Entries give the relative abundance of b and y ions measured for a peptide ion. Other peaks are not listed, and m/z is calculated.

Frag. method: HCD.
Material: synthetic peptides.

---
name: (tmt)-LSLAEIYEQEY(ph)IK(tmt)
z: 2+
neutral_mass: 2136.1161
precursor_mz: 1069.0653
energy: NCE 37
peaks:
  343.254: 47.0  # b1
  376.276: 100.0  # y1
  430.286: 50.0  # b2
  489.360: 25.0  # y2
  543.370: 42.0  # b3
  614.407: 43.0  # b4
  732.389: 18.0  # y3
  743.450: 85.0  # b5
  856.534: 40.0  # b6
  861.432: 7.0  # y4
  1019.597: 22.0  # b7
  1148.640: 20.0  # b8
  1276.699: 10.0  # b9
  1281.597: 15.0  # y7
  1394.681: 9.0  # y8
  1405.741: 9.0  # b10
  1523.723: 4.0  # y9
  1594.760: 5.0  # y10
  1648.771: 3.0  # b11

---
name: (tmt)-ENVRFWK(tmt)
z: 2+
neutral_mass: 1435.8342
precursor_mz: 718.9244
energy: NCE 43
peaks:
  359.213: 39.0  # b1
  376.276: 100.0  # y1
  473.256: 36.0  # b2
  482.800: 9.0  # y5^2+
  539.822: 15.0  # y6^2+
  562.355: 26.0  # y2
  572.324: 22.0  # b3
  709.423: 30.0  # y3
  728.425: 20.0  # b4
  1061.573: 17.0  # b6
  1078.636: 11.0  # y6

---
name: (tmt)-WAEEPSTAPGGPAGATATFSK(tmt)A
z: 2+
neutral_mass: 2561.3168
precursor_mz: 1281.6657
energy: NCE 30
peaks:
  416.250: 20.0  # b1
  447.313: 8.0  # y2
  487.287: 16.0  # b2
  534.345: 15.0  # y3
  616.329: 36.0  # b3
  681.413: 10.0  # y4
  731.399: 12.0  # y14^2+
  745.372: 100.0  # b4
  766.917: 3.0  # y15^2+
  782.461: 14.0  # y5
  842.425: 5.0  # b5
  853.498: 10.0  # y6
  909.483: 12.0  # y18^2+
  929.457: 11.0  # b6
  954.546: 15.0  # y7
  974.005: 2.0  # y19^2+
  1025.583: 6.0  # y8
  1030.504: 29.0  # b7
  1074.045: 2.0  # y21^2+
  1082.604: 16.0  # y9
  1101.541: 89.0  # b8
  1153.641: 2.0  # y10
  1198.594: 2.0  # b9
  1237.142: 18.0  # b21^2+
  1250.694: 19.0  # y11
  1255.616: 7.0  # b10
  1307.716: 11.0  # y12
  1312.637: 11.0  # b11
  1364.737: 5.0  # y13
  1461.790: 91.0  # y14
  1480.727: 5.0  # b13
  1532.827: 15.0  # y15
  1537.748: 1.0  # b14
  1608.786: 3.0  # b15
  1633.875: 4.0  # y16
  1709.833: 1.0  # b16
  1720.907: 2.0  # y17
  1780.870: 2.0  # b17
  1817.959: 20.0  # y18
  1881.918: 2.0  # b18
  1947.002: 2.0  # y19

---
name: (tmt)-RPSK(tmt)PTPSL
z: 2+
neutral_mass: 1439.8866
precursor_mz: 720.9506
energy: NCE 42
peaks:
  219.134: 13.0  # y2
  316.187: 56.0  # y3
  386.271: 100.0  # b1
  417.234: 4.0  # y4
  464.311: 40.0  # b4^2+
  483.324: 3.0  # b2
  512.837: 9.0  # b5^2+
  514.287: 7.0  # y5
  563.361: 38.0  # b6^2+
  570.356: 21.0  # b3
  611.887: 4.0  # b7^2+
  655.403: 20.0  # b8^2+
  871.545: 9.0  # y6
  927.614: 4.0  # b4
  958.577: 3.0  # y7
  1055.630: 40.0  # y8
  1125.714: 7.0  # b6

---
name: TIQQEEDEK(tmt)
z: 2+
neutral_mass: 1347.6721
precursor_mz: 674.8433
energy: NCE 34
peaks:
  215.139: 31.0  # b2
  343.198: 20.0  # b3
  376.276: 96.0  # y1
  471.256: 5.0  # b4
  505.318: 100.0  # y2
  600.299: 4.0  # b5
  620.345: 86.0  # y3
  749.388: 84.0  # y4
  878.430: 90.0  # y5
  1006.489: 47.0  # y6
  1134.548: 18.0  # y7

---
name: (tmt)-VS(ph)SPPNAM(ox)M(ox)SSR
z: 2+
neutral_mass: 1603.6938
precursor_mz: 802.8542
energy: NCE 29
peaks:
  175.119: 23.0  # y1
  262.151: 12.0  # y2
  329.239: 100.0  # b1
  349.183: 17.0  # y3
  496.237: 72.0  # b2
  583.269: 66.0  # b3
  891.417: 11.0  # b6
  925.387: 7.0  # y8
  962.455: 14.0  # b7
  1022.439: 66.0  # y9
  1109.490: 55.0  # b8
  1276.470: 8.0  # y11

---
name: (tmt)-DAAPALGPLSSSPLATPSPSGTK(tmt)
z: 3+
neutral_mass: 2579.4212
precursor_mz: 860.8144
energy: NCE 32
peaks:
  359.718: 23.0  # y5^2+
  376.276: 22.0  # y1
  451.761: 15.0  # y7^2+
  487.271: 23.0  # b3
  502.285: 4.0  # y8^2+
  534.345: 6.0  # y3
  642.872: 15.0  # y11^2+
  655.361: 29.0  # b5
  718.430: 23.0  # y5
  768.445: 40.0  # b6
  805.462: 11.0  # y6
  825.467: 72.0  # b7
  902.514: 100.0  # y7
  1003.562: 28.0  # y8
  1035.604: 8.0  # b9
  1074.599: 8.0  # y9
  1122.636: 8.0  # b10
  1284.736: 19.0  # y11
  1296.700: 18.0  # b12

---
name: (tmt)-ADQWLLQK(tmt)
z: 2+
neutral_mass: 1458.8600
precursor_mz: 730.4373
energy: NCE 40
peaks:
  301.207: 22.0  # b1
  376.276: 45.0  # y1
  416.234: 100.0  # b2
  504.334: 33.0  # y2
  544.293: 46.0  # b3
  617.418: 29.0  # y3
  843.456: 24.0  # b5
  916.582: 5.0  # y5
  956.540: 10.0  # b6
  1044.640: 5.0  # y6
  1084.599: 4.0  # b7
  1159.667: 2.0  # y7

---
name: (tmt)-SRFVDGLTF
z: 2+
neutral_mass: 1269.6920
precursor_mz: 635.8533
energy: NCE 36
peaks:
  166.086: 19.0  # y1
  267.134: 22.0  # y2
  317.202: 1.0  # b1
  360.224: 3.0  # b4^2+
  417.737: 100.0  # b5^2+
  446.248: 31.0  # b6^2+
  473.303: 3.0  # b2
  502.790: 22.0  # b7^2+
  553.314: 18.0  # b8^2+
  620.372: 2.0  # b3
  719.440: 3.0  # b4
  834.467: 18.0  # b5
  891.489: 17.0  # b6
  1004.573: 10.0  # b7
  1105.620: 2.0  # b8

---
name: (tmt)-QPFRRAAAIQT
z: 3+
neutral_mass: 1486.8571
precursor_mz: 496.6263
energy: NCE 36
peaks:
  120.066: 45.2  # y1
  248.124: 7.1  # y2
  358.229: 31.0  # b1
  457.780: 4.8  # b5^2+
  493.298: 7.1  # b6^2+
  528.817: 23.8  # b7^2+
  564.335: 100.0  # b8^2+
  565.825: 4.8  # y10^2+
  620.877: 57.1  # b9^2+
  684.907: 16.7  # b10^2+
  730.421: 4.8  # y7
  758.451: 4.8  # b4